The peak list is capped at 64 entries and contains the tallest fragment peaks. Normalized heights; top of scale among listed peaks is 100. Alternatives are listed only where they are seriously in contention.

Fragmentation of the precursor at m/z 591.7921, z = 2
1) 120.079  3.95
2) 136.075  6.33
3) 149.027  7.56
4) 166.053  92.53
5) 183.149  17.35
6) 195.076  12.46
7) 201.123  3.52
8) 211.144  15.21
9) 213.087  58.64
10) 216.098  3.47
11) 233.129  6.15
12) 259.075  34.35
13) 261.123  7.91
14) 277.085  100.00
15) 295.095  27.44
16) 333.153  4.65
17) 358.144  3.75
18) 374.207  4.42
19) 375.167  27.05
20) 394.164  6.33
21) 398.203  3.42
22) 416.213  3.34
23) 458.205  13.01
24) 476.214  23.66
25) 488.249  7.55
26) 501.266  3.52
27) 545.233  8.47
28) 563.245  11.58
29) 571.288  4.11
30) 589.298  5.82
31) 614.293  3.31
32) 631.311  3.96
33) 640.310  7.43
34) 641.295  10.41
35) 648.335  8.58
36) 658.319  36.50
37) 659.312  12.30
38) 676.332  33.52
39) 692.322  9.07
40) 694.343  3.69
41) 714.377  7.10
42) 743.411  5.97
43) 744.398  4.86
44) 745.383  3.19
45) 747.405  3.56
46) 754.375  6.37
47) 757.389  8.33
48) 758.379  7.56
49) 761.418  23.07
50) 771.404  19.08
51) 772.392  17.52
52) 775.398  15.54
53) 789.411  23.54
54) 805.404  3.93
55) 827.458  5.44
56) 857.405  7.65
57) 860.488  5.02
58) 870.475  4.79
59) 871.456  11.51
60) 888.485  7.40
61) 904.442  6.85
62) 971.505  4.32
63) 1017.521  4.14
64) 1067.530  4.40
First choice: LPYNTSLVEM[Oxidation] - 0.99
Calculated mass: 1181.5638 Da; Precursor mass error: +4.9 ppm; Bonds covered: 8 of 9; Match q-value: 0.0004; Source protein: Tropomodulin-1 (TMOD1, P28289); Organism: Homo sapiens
Labelled peaks: immonium Y at 136.075, y1 at 166.053, a2 at 183.149, internal SL at 201.123, b2 at 211.144, internal NT at 216.098, internal PY-CO at 233.129, internal PY at 261.123, y2-H2O at 277.085, y2 at 295.095, b3 at 374.207, internal PYN at 375.167, y3 at 394.164, internal NTSL at 416.213, internal PYNT at 476.214, b4 at 488.249, internal PYNTS at 563.245, b5-H2O at 571.288, b5 at 589.298, a6 at 648.335, b6-H2O at 658.319, b6 at 676.332, a7 at 761.418, b7-H2O at 771.404, b7-NH3 at 772.392, b7 at 789.411, a8 at 860.488, b8-H2O at 870.475, b8-NH3 at 871.456, b8 at 888.485, b9 at 1017.521

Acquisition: The sample was prepared from Homo sapiens. Recorded for this sample: strain: C1R.B*35:01; material: B-lymphoblastoid cells; genotype: transfected with HLA-B*35:01; treatment: uninfected; extract: HLA class I peptides immunopurified with W6/32 antibody; fraction: pool 4. The peptides were analyzed without enzymatic digestion. MS instrument: Q Exactive.